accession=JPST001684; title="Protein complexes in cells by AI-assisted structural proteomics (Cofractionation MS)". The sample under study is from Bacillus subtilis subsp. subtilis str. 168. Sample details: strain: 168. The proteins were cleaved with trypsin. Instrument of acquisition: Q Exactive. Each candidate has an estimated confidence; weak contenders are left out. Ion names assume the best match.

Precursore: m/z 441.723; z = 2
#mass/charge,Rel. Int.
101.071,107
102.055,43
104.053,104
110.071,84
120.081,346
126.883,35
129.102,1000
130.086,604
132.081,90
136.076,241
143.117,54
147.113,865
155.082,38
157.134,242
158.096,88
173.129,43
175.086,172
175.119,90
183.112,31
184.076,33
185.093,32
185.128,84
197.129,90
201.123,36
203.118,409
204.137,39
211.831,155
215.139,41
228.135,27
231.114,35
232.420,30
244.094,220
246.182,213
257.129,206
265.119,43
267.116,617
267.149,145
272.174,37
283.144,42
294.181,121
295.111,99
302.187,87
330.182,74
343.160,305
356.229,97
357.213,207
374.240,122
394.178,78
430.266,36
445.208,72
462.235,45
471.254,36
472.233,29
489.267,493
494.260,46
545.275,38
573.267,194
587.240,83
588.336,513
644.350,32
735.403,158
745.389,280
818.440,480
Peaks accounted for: 147.113 (y1), 246.182 (y2), 374.240 (y3), 489.267 (y4), 588.336 (y5), 735.403 (y6), 295.111 (b2), 394.178 (b3), 129.102 (y1-H2O), 130.086 (y1-NH3), 356.229 (y3-H2O), 357.213 (y3-NH3), 471.254 (y4-H2O), 231.114 (b2-CH4SO), 330.182 (b3-CH4SO), 445.208 (b4-CH4SO), 573.267 (b5-CH4SO), 267.116 (a2), 228.135 (internal-QV), 244.094 (internal-DQ), 343.160 (internal-VDQ), 101.071 (Imm-Q), 104.053 (Imm-M), 120.081 (Imm-F)
Likeliest peptide: M(ox)FVDQVK
Conf.: 99%
Mods: oxidation on M1
Molecular formula: C39H63N9O12S
Theoretical neutral mass: 881.4317 Da
Explained intensity: 63%
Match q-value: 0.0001
From protein: GTPase Obg (obg, P20964)
Location: 1-7